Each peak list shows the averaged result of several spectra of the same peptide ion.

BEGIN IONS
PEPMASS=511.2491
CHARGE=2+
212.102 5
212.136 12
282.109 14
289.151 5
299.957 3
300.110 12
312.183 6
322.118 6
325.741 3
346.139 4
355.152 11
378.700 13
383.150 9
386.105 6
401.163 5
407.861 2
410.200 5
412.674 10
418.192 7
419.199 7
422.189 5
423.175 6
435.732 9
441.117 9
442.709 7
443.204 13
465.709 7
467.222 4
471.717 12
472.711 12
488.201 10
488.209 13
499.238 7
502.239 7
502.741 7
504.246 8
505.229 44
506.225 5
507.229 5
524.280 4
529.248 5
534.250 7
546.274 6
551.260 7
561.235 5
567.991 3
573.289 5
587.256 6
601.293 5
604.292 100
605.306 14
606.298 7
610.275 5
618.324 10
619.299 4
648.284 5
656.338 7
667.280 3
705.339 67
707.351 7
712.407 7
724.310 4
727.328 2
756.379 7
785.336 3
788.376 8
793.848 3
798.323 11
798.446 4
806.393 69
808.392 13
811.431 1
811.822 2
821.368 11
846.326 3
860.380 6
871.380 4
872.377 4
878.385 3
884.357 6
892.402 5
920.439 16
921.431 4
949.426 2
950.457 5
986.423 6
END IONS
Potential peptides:
  TNTTVSQDR: 99%
Chemical formula: C39H68N14O18
Peaks accounted for:
289.151: a3
300.110: b3-17
401.163: b4-17
418.192: b4
488.209: y4-17
499.238: b5-18
502.239: p-18(2+)
502.741: p-17(2+)
505.229: y4
506.225: y4 13C
587.256: b6-17
604.292: b6
605.306: b6 13C
705.339: y6
788.376: y7-18
806.393: y7
920.439: y8
921.431: y8 13C

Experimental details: The material is from Zea mays. Fragmentation = CID.